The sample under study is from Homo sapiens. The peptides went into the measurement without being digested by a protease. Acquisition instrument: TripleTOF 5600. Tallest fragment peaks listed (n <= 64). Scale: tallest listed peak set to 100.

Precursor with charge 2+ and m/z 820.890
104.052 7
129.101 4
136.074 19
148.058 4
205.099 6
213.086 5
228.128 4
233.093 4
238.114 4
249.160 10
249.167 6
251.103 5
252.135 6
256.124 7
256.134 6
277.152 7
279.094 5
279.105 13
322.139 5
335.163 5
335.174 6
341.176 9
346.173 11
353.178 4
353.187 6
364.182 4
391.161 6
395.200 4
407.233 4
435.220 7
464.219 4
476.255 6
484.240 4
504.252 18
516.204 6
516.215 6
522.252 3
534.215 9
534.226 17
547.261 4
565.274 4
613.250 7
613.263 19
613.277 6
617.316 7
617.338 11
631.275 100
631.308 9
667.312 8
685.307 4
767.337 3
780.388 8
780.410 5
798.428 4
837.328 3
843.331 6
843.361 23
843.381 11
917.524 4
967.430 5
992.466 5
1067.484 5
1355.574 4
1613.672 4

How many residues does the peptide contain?
Its length is 15 residues.

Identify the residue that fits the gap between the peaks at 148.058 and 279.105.
Gap: 131.047 | Match: methionine (M) | Residue mass: 131.040

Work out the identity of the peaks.
104.052 [M immonium], 136.074 [Y immonium], 148.058 [y1], 205.099 [int TM-CO], 213.086 [int PD], 233.093 [int TM], 249.160 [a2], 251.103 [int YS], 252.135 [int PPG], 256.134 [int PGT], 277.152 [b2], 279.105 [y2], 322.139 [int TGY], 346.173 [b3-H2O], 353.187 [int PPGT], 364.182 [b3], 435.220 [int ITGY], 464.219 [int PDPPG], 516.215 [y5-H2O], 534.226 [y5], 613.263 [y6-H2O], 617.338 [b6-H2O], 631.275 [y6], 780.388 [b7-H2O], 798.428 [b7], 843.361 [y8], 992.466 [b9-H2O]

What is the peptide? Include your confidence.
LYSITGYPDPPGTME (99%)

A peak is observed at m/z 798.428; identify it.
At m/z 798.428: b7, corresponding to the first 7 residues (LYSITGY), charge 1+.

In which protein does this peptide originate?
C-type lectin domain family 17, member A (CLEC17A, Q6ZS10), residues 4 to 18.

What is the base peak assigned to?
m/z 631.275 = y6; the last 6 residues (PPGTME), charge 1+.